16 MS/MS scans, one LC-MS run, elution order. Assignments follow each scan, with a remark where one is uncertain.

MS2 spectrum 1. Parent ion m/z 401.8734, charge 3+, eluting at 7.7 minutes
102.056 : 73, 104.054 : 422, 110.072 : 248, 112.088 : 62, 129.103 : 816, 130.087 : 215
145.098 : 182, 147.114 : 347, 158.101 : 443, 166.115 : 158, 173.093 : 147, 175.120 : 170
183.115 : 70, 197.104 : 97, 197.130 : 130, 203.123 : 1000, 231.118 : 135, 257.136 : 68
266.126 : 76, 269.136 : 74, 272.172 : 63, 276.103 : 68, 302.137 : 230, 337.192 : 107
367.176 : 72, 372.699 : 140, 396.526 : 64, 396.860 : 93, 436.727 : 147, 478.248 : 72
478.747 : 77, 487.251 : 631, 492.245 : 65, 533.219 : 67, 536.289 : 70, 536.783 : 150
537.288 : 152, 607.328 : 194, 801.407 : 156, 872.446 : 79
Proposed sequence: MVTAGHAC(+57.02)TKK (very high, 99%)
Intensity explained: 72%
Fragment matches: immonium M 104.054; immonium H 110.072; y1-H2O 129.103; y1-NH3 130.087; internal-TA-CO 145.098; y1 147.114; internal-TA 173.093; a2 203.123; b2 231.118; internal-AGH 266.126; internal-TAGH 367.176; y6(2+) 372.699; y8(2+) 436.727; y9-H2O(2+) 478.248; y9-H2O(2+) isotope 478.747; y9(2+) 487.251; y4 536.289; y10(2+) 536.783; y10(2+) isotope 537.288; y5 607.328; y7 801.407; y8 872.446

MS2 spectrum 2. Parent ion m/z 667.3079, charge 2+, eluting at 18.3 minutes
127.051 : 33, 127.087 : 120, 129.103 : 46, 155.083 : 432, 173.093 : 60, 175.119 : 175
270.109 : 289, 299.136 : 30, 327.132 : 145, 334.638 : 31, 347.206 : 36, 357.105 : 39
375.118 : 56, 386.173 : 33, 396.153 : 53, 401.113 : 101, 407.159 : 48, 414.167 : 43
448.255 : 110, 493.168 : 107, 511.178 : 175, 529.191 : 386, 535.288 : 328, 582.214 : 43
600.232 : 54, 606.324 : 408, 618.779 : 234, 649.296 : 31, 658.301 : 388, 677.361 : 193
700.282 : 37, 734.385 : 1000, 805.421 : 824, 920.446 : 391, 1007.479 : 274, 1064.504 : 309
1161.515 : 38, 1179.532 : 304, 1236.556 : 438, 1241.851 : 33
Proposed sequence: PGN(+0.98)GSDAGAASTTAR (very high, 99%)
Intensity explained: 93%
Fragment matches: a2 127.087; b2 155.083; internal-TA 173.093; y1 175.119; b3 270.109; a4 299.136; b4 327.132; y3 347.206; internal-N(+0.98)GSD 375.118; b5-H2O 396.153; b5 414.167; y4 448.255; b6-H2O 511.178; b6 529.191; y5 535.288; b7-H2O 582.214; b7 600.232; y6 606.324; y14(2+) 618.779; precursor-H2O(2+) 658.301; y7 677.361; y8 734.385; y9 805.421; y10 920.446; y11 1007.479; y12 1064.504; y13-H2O 1161.515; y13 1179.532; y14 1236.556

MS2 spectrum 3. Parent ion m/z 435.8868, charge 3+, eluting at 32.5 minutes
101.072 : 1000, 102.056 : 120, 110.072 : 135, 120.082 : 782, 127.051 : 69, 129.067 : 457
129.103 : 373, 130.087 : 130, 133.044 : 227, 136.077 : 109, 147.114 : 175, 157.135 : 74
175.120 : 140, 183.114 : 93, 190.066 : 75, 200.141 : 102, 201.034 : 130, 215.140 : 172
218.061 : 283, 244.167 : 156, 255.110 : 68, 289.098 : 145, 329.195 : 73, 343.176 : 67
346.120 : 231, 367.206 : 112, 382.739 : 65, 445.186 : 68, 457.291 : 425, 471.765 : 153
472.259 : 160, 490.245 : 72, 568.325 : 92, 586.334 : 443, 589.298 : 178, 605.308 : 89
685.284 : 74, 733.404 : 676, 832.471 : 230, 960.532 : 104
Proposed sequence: GAGC(+57.02)QVFEGRPK (very high, 99%)
Intensity explained: 83%
Fragment matches: a2 101.072; immonium E 102.056; immonium F 120.082; b2 129.067; y1-H2O 129.103; y1-NH3 130.087; immonium C(cam) 133.044; y1 147.114; internal-GC(+57.02)-CO 190.066; internal-GC(+57.02) 218.061; y2 244.167; internal-C(+57.02)Q 289.098; internal-EGR 343.176; b4 346.120; y6(2+) 367.206; internal-GC(+57.02)QV 445.186; y4 457.291; y8-H2O(2+) 471.765; y8-NH3(2+) 472.259; internal-FEGR 490.245; y5-H2O 568.325; y5 586.334; y10(2+) 589.298; y6 733.404; y7 832.471; y8 960.532

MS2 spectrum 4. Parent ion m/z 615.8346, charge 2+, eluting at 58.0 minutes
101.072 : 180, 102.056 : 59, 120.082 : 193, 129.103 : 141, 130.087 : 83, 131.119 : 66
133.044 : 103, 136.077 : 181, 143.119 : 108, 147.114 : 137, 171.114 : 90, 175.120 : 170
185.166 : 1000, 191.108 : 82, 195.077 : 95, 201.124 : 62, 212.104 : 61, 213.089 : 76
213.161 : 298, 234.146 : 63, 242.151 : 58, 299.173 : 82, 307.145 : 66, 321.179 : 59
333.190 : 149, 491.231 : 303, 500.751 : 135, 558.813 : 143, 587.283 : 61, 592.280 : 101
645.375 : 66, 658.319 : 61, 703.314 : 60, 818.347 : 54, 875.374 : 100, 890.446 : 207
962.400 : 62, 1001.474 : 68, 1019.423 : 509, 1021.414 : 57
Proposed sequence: VLQGLQTPSC(+57.02)K (very high, 99%)
Intensity explained: 57%
Fragment matches: immonium Q 101.072; y1-H2O 129.103; y1-NH3 130.087; immonium C(cam) 133.044; internal-GL-CO 143.119; y1 147.114; internal-GL 171.114; a2 185.166; b2 213.161; internal-LQ 242.151; internal-LQG 299.173; y2 307.145; y4 491.231; y9-H2O(2+) 500.751; y5 592.280; y6-NH3 703.314; y8 890.446; y9-NH3 1001.474

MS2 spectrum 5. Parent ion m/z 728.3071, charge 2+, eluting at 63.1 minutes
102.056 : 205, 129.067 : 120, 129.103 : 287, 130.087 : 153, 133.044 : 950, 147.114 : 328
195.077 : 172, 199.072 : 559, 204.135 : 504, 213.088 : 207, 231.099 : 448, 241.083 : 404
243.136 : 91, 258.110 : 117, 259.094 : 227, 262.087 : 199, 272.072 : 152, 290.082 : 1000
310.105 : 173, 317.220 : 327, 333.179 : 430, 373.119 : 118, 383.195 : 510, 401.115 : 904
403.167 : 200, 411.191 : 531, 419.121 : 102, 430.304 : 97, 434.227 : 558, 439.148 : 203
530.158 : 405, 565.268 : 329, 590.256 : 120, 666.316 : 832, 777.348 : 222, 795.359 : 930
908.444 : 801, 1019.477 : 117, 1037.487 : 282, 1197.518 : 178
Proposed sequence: EEC(+57.02)ELETMTGEK (very high, 99%)
Intensity explained: 75%
Fragment matches: a1 102.056; y1-H2O 129.103; y1-NH3 130.087; immonium C(cam) 133.044; y1 147.114; a2 231.099; b2-H2O 241.083; internal-EL 243.136; b2 259.094; internal-EC(+57.02)-CO 262.087; internal-EC(+57.02)-H2O 272.072; internal-EC(+57.02) 290.082; y3 333.179; b3-H2O 401.115; internal-C(+57.02)EL 403.167; b3 419.121; y4 434.227; b4-H2O 530.158; y5 565.268; y10-H2O(2+) 590.256; y6 666.316; y7-H2O 777.348; y7 795.359; y8 908.444; y9-H2O 1019.477; y9 1037.487; y10 1197.518

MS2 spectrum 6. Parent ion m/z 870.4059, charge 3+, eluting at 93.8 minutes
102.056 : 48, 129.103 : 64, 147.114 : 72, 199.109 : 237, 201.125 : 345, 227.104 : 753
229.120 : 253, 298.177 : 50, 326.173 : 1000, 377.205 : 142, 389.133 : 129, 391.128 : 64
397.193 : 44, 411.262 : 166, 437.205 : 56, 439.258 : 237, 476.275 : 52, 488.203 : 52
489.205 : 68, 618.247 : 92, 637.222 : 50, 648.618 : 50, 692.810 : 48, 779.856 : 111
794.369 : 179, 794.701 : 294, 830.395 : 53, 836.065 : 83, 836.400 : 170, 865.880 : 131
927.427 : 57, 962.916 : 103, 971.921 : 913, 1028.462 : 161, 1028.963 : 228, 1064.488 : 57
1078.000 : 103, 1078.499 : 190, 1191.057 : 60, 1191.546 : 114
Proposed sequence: VEPEVIPDGDHDLEHC(+57.02)QYVTEK (very high, 99%)
Intensity explained: 84%
Fragment matches: immonium E 102.056; y1-H2O 129.103; y1 147.114; internal-EP-CO 199.109; a2 201.125; internal-EP 227.104; b2 229.120; a3 298.177; b3 326.173; y3 377.205; b4-H2O 437.205; internal-PEVI 439.258; y4 476.275; internal-PDGDHD 637.222; y12(2+) 779.856; y20(3+) 794.369; y20(3+) isotope 794.701; y14(2+) 865.880; y7 927.427; y16-H2O(2+) 962.916; y16(2+) 971.921; y17(2+) 1028.462; y17(2+) isotope 1028.963; y8 1064.488; y18(2+) 1078.000; y18(2+) isotope 1078.499; y20(2+) 1191.057

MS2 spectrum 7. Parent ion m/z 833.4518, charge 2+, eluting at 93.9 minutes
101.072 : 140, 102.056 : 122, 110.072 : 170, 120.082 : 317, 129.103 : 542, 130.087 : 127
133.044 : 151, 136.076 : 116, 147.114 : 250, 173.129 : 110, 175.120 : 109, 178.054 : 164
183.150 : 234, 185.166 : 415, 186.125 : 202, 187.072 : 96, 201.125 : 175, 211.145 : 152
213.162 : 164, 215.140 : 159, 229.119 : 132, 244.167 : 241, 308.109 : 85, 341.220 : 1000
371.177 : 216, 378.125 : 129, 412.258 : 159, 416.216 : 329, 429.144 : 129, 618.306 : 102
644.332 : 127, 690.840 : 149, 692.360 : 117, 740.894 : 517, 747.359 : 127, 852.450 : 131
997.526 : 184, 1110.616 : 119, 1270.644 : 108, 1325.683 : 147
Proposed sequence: GKPLC(+57.02)IEEVEVAPPK (very high, 99%)
Intensity explained: 52%
Fragment matches: immonium E 102.056; y1-H2O 129.103; y1-NH3 130.087; immonium C(cam) 133.044; y1 147.114; b2 186.125; y2 244.167; y3 341.220; internal-PLC(+57.02) 371.177; y4 412.258; y12(2+) 692.360; y13(2+) 740.894; y9 997.526; y10 1110.616; y11 1270.644; b12 1325.683

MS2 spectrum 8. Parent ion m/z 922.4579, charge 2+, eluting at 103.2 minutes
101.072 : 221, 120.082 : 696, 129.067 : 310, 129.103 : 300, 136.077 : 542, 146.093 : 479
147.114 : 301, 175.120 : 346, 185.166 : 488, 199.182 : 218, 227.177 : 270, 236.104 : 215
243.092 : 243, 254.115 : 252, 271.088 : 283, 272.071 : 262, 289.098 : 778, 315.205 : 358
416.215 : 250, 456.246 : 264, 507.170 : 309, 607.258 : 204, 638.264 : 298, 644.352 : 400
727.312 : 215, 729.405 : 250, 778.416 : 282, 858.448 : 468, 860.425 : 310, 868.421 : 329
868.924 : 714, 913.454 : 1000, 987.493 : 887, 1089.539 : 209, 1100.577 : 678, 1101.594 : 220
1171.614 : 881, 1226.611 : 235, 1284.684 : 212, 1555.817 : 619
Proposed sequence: QC(+57.02)PSSLAIQ(+0.98)ENANALAR (very high, 99%)
Intensity explained: 47%
Fragment matches: a1 101.072; y1 175.120; b2-H2O 271.088; b2-NH3 272.071; b2 289.098; internal-PSSLA 456.246; b7-NH3 727.312; y7 729.405; y15(2+) 778.416; y8 858.448; precursor-H2O(2+) 913.454; y9 987.493; y10 1100.577; y11 1171.614; y15 1555.817

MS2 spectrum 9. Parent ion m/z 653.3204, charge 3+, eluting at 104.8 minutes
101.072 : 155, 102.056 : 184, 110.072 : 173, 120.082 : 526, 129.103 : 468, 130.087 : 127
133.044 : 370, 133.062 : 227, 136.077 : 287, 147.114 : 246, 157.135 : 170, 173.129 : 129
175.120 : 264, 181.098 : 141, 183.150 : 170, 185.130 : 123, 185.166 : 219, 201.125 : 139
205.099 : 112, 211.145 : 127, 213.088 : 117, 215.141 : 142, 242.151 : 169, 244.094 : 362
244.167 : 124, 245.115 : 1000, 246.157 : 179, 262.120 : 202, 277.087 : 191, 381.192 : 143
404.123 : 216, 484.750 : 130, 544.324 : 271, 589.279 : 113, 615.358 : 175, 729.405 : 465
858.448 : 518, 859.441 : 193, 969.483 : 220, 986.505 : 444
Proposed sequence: DQC(+57.02)PSSLAIQENANALAR (very high, 99%)
Intensity explained: 41%
Fragment matches: immonium Q 101.072; immonium E 102.056; immonium C(cam) 133.044; y1 175.120; b2 244.094; y2 246.157; b3 404.123; y9-H2O(2+) 484.750; y5 544.324; y6 615.358; y7 729.405; y8 858.448; y9-NH3 969.483; y9 986.505

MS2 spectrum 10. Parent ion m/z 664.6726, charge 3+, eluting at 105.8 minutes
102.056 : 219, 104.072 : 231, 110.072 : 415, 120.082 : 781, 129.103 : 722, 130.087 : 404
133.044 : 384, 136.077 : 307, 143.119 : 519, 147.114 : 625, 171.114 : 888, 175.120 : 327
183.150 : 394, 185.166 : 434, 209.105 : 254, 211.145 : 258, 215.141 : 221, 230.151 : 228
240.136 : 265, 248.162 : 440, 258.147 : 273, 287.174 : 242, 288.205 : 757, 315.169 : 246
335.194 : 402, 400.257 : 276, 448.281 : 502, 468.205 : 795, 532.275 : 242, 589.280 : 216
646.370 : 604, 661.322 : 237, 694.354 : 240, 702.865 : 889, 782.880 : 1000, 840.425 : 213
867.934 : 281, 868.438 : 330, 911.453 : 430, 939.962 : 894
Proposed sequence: LGSGIC(+57.02)PNRETLMDLSTK (very high, 99%)
Intensity explained: 61%
Fragment matches: immonium E 102.056; y1-H2O 129.103; y1-NH3 130.087; immonium C(cam) 133.044; a2 143.119; y1 147.114; b2 171.114; internal-TL 215.141; a3 230.151; b3-H2O 240.136; y2 248.162; b3 258.147; a4 287.174; b4 315.169; y3 335.194; y4 448.281; y6 694.354; y12(2+) 702.865; y13(2+) 782.880; y15(2+) 867.934; y15(2+) isotope 868.438; y16(2+) 911.453; y17(2+) 939.962

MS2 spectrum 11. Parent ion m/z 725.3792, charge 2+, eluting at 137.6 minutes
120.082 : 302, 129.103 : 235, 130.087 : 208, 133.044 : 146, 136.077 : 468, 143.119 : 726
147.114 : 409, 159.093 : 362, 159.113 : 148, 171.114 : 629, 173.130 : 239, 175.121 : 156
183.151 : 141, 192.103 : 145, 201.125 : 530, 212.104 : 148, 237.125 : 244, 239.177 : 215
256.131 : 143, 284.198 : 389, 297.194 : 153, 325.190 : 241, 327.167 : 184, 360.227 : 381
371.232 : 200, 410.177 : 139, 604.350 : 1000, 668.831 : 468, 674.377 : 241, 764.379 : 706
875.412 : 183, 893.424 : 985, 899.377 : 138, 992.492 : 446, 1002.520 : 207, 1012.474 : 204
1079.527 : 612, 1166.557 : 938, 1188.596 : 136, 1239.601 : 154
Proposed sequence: GLISSVEC(+57.02)PFGGVK (very high, 99%)
Intensity explained: 68%
Fragment matches: immonium F 120.082; y1-H2O 129.103; y1-NH3 130.087; immonium C(cam) 133.044; a2 143.119; y1 147.114; b2 171.114; internal-IS-CO 173.130; internal-IS 201.125; b3 284.198; y4 360.227; b4 371.232; y6 604.350; y7 764.379; y8-H2O 875.412; y8 893.424; y9 992.492; y10 1079.527; y11 1166.557

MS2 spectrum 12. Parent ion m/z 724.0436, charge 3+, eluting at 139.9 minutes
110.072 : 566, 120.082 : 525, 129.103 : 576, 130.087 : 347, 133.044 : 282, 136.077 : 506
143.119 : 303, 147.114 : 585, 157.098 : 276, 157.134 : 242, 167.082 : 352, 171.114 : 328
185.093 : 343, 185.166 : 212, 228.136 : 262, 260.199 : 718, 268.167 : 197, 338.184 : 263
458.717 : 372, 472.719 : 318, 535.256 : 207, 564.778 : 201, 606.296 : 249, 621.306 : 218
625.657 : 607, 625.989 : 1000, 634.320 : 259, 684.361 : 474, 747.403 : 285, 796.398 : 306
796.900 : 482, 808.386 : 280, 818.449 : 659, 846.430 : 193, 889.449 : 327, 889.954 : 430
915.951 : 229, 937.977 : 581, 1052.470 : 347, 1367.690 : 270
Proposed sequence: (-17.03)-QALPSVSHPSDHIALVC(+57.02)DLK (very high, 99%)
Intensity explained: 60%
Fragment matches: immonium H 110.072; y1-H2O 129.103; y1-NH3 130.087; immonium C(cam) 133.044; y1 147.114; y2 260.199; a3 268.167; y4 535.256; y17(3+) 625.657; y17(3+) isotope 625.989; y5 634.320; y12(2+) 684.361; y6 747.403; y14(2+) 796.398; y14(2+) isotope 796.900; y7 818.449; y16(2+) 889.449; y16(2+) isotope 889.954; y17(2+) 937.977; y12 1367.690

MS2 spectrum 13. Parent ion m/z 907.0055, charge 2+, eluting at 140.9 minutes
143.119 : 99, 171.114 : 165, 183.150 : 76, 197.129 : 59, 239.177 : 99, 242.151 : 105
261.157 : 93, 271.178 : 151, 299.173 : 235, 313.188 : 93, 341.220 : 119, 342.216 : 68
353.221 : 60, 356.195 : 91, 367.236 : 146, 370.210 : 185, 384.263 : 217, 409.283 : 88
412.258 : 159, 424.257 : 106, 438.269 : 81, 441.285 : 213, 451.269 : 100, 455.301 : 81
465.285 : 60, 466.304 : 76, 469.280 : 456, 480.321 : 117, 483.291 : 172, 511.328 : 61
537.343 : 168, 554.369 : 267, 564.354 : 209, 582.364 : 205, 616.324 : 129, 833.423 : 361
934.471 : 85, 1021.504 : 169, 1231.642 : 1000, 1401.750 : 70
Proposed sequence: AVLGAGLPISTPC(+57.02)TTINK (very high, 99%)
Intensity explained: 69%
Fragment matches: a2 143.119; b2 171.114; internal-LGA 242.151; y2 261.157; internal-LGAG 299.173; b4 341.220; a5 384.263; b5 412.258; a6 441.285; b6-H2O 451.269; b6 469.280; a7 554.369; b7-H2O 564.354; b7 582.364; y11(2+) 616.324; y7 833.423; y8 934.471; y9 1021.504; y11 1231.642; y13 1401.750

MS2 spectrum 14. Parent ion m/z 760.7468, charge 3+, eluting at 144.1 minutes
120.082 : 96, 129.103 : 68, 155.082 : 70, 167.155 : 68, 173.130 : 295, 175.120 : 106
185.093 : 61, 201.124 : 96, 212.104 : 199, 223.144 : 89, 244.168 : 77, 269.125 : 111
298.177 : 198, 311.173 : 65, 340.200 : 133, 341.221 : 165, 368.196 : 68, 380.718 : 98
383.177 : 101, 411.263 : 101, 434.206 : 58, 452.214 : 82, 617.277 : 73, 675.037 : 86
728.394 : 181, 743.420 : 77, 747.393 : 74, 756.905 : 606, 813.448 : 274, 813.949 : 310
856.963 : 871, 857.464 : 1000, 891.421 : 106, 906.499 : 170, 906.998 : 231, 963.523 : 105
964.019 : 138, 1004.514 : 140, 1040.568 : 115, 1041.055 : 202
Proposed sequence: SIGPNVSLGPGVVVEDGVC(+57.02)IRR (high, 90%)
Intensity explained: 72%
Fragment matches: internal-GP 155.082; a2 173.130; y1 175.120; b2 201.124; internal-PN 212.104; internal-GPN 269.125; internal-PNV 311.173; internal-GPNV 368.196; y6(2+) 380.718; b5-NH3 452.214; y19(3+) 675.037; y13(2+) 728.394; y14(2+) 756.905; y15(2+) 813.448; y15(2+) isotope 813.949; y16(2+) 856.963; y16(2+) isotope 857.464; y17(2+) 906.499; y17(2+) isotope 906.998; y18(2+) 963.523; y18(2+) isotope 964.019

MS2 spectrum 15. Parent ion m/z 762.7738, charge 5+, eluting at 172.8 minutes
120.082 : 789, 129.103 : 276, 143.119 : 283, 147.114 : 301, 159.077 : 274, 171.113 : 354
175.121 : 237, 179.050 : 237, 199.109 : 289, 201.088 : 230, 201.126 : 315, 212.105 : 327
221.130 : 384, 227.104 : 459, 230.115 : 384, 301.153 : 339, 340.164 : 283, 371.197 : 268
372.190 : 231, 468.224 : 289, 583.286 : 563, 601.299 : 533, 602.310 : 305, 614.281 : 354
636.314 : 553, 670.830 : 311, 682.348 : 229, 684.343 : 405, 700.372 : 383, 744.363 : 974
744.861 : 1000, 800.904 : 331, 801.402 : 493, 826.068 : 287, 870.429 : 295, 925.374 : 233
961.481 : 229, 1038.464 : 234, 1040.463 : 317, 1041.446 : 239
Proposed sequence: SAAATQAVPAPNQQPEVFC(+57.02)NQIFINNEWHDAVSR (high, 90%)
Intensity explained: 74%
Fragment matches: immonium F 120.082; internal-AV-CO 143.119; b2 159.077; internal-AV 171.113; y1 175.121; internal-PE-CO 199.109; b3-H2O 212.105; internal-PE 227.104; b3 230.115; b4 301.153; internal-PNQ 340.164; internal-AATQ 372.190; internal-PNQQ 468.224; b7-H2O 583.286; b7 601.299; y10(2+) 614.281; internal-PAPNQQ 636.314; y11(2+) 670.830; b8-H2O 682.348; y6 684.343; b8 700.372; y12(2+) 744.363; y12(2+) isotope 744.861; y13(2+) 800.904; y13(2+) isotope 801.402; y7 870.429

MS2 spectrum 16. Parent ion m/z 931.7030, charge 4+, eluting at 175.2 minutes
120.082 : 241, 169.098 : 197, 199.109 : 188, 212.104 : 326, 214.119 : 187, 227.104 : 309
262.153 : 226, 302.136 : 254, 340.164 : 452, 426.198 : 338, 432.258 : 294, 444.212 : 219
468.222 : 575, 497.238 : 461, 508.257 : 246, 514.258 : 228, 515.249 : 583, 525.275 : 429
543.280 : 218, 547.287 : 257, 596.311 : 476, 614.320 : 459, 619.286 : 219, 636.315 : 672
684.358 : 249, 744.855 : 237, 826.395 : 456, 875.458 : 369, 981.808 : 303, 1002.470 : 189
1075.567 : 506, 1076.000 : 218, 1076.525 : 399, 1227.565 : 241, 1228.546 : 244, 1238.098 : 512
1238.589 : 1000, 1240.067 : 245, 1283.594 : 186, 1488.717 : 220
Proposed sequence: AAATQAVPAPNQQPEVFC(+57.02)NQIFINN(+0.98)EWHDAVSR (very low, 35%) or AAATQAVPAPNQQPEVFC(+57.02)NQIFIN(+0.98)NEWHDAVSR (very low, 25%) or AAATQ(+0.98)AVPAPNQQPEVFC(+57.02)NQIFINNEWHDAVSR (very low, 25%)
Fragment matches (best match): immonium F 120.082; b3 214.119; y2 262.153; internal-PNQ 340.164; b5-NH3 426.198; y4 432.258; internal-PNQQ 468.222; b6-NH3 497.238; internal-PAPNQ 508.257; b6 514.258; y5 547.287; b7-NH3 596.311; internal-PAPNQQ 636.315; y6 684.358; y12(2+) 744.855; y24(3+) 981.808; y16(2+) 1002.470; y17(2+) 1076.000; y10 1228.546; y20(2+) 1238.589; y12 1488.717

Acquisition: In terms of species, the sample is from Homo sapiens. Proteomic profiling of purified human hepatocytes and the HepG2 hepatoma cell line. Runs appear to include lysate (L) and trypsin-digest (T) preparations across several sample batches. Conditions of this sample: method: Q Exactive, LC-MS/MS. Tandem mass spectra were obtained by HCD.